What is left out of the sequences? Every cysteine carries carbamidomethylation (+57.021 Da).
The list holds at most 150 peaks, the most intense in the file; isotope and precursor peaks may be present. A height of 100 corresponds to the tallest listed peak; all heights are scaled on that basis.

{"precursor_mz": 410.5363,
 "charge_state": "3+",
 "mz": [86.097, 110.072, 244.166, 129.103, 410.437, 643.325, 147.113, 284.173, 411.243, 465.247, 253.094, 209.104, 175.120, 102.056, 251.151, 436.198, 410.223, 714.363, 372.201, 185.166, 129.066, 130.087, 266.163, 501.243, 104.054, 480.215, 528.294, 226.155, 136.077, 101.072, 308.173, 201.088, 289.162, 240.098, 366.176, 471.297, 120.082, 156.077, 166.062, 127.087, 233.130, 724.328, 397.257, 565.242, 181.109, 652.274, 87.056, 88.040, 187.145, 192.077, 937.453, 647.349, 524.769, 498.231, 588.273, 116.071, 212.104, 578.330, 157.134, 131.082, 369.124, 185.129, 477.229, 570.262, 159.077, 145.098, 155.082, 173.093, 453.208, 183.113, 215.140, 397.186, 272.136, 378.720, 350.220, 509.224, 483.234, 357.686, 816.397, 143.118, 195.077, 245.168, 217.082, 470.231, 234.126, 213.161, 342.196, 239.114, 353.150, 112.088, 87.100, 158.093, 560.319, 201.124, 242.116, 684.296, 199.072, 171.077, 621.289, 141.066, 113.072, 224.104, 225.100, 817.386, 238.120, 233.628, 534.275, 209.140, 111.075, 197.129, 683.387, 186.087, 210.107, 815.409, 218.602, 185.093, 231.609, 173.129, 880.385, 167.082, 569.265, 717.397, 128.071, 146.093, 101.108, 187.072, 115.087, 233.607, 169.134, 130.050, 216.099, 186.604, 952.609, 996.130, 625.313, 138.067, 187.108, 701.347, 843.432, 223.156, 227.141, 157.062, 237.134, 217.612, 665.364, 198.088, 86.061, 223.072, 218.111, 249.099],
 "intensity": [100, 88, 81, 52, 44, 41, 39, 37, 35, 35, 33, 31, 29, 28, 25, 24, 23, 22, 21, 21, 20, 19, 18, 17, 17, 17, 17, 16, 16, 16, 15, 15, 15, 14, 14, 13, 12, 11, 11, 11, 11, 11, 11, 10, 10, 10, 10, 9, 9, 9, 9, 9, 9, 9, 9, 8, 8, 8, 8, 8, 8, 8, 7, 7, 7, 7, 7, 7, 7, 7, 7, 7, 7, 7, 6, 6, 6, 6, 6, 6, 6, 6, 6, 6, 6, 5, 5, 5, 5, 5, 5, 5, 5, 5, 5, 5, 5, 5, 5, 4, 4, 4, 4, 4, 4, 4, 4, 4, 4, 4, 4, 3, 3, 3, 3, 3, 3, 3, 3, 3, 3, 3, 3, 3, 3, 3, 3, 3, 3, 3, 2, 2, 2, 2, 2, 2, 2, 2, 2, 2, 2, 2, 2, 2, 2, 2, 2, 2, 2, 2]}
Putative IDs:
1) VIHDISEM(+15.99)NR (99%)
Formula: C50H84N16O18S
Theoretical neutral mass: 1228.5870 Da
Precursor error: +0.0 ppm
Share of listed intensity explained: 33%
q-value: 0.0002
Order not fixed by the main ion series: V1-I2
Peak identities:
175.12 → y1+
289.16 → y2+
436.20 → y3+
218.60 → y3++
565.24 → y4+
652.27 → y5+
880.39 → y7+
509.22 → y8++
213.16 → b2+
350.22 → b3+
465.25 → b4+
233.13 → b4++
578.33 → b5+
665.36 → b6+
158.09 → y1-NH3+
272.14 → y2-NH3+
372.20 → y3-CH4SO+
186.60 → y3-CH4SO++
501.24 → y4-CH4SO+
588.27 → y5-CH4SO+
477.23 → y8-CH4SO++
560.32 → b5-H2O+
647.35 → b6-H2O+
185.17 → a2+
366.18 → int. IHD
453.21 → int. HDIS
86.10 → immonium L/I
87.06 → immonium N
88.04 → immonium D
102.06 → immonium E
104.05 → immonium M
110.07 → immonium H
112.09 → immonium R-NH3
87.10 → immonium L/I 13C
111.08 → immonium H 13C
Probably mixed in: QQGTTADMIHK (3+), giving y1+ 147.11, y2+ 284.17, y3+ 397.26, y4+ 528.29, y5+ 643.33, y6+ 714.36, y7+ 815.41

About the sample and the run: The biological source of the sample is Enterobacter cloacae. Recorded for this sample: strain: ATCC 23355; material: cell lysate; extract: streptavidin enrichment of click-labelled proteins. Digested with trypsin. Source instrument: Q Exactive Plus. Charge deconvolution was applied to those fragments whose charge was readable.